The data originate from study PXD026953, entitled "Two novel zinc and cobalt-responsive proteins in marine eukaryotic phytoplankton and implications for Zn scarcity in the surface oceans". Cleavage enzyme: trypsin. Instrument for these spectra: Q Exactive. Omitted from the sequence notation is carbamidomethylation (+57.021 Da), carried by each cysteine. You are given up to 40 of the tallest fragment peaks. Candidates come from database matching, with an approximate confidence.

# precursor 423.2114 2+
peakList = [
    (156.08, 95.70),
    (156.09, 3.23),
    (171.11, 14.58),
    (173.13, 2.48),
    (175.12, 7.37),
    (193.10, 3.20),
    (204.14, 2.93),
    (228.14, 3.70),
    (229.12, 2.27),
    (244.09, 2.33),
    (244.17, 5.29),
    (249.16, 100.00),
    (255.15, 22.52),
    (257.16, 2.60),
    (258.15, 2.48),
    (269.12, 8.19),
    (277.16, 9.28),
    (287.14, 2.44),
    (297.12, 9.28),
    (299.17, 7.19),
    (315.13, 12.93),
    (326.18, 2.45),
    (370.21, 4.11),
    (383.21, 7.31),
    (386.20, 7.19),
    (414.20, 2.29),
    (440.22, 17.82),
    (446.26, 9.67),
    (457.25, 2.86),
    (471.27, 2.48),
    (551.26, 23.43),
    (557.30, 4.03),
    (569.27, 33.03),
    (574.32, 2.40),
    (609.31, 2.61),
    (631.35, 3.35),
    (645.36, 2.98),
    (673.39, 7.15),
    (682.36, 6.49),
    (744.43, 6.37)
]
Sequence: YIEGGAVH, high, 99%
Mods: none
Calculated mass: 844.4079 Da
Precursor mass error: +0.4 ppm
Explained intensity: 75%
Bonds covered: 7 of 7
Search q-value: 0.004
Protein match: Uncharacterized protein (THAPSDRAFT_24512, B8CAG8)
Position in protein: 158-165
Fragment assignments:
* 249.16 = a2
* 156.08 = y1
* 569.27 = y6
* 551.26 = y6-H2O
* 255.15 = y2
* 440.22 = y5
* 171.11 = internal-AV
* 315.13 = internal-EGGA
* 277.16 = b2
* 383.21 = y4
* 682.36 = y7
* 228.14 = internal-GAV
* 326.18 = y3
* 244.09 = internal-EGG